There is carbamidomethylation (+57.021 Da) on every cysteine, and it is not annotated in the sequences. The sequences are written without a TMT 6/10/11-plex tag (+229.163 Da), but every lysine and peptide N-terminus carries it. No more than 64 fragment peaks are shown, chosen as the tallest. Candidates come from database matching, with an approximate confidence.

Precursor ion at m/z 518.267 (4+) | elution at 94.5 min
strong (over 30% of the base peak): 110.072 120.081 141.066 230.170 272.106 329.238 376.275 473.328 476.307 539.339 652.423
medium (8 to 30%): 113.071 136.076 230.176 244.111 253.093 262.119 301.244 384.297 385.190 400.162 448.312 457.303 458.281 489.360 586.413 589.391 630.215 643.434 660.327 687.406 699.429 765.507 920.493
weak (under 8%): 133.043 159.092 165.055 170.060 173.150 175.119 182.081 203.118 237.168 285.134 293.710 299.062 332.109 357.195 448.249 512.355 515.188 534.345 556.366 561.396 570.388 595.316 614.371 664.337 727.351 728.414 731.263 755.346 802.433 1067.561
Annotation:
376.275  y1 +K
473.328  y2 +P
237.168  y2++
329.238  b1 +V
476.307  b2 +F
589.391  b3 +I
920.493  b6 +TDD
1067.561  b7 +F
660.327  b9++ +HD
687.406  y4-CH4SO
802.433  y5-CH4SO
301.244  a1
448.312  a2
561.396  a3
253.093  internal HD
285.134  internal FH
332.109  internal TDD
400.162  internal DFH
515.188  internal DDFH
110.072  imm H
120.081  imm F
230.170  intact tag
Peptide candidates: {"VFITDDFHDM[Oxidation]MPK": 0.55, "VFITDDFHDMM[Oxidation]PK": 0.40}
Localization is not certain.
Taxon: Homo sapiens
Neutral mass: 2069.039 Da

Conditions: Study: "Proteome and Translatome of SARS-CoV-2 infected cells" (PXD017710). Sample: Homo sapiens. Conditions of this sample: run type: fraction series; material: cells; fraction: 5. Proteolytic enzyme: trypsin. Instrument = Q Exactive HF; fragmentation = HCD.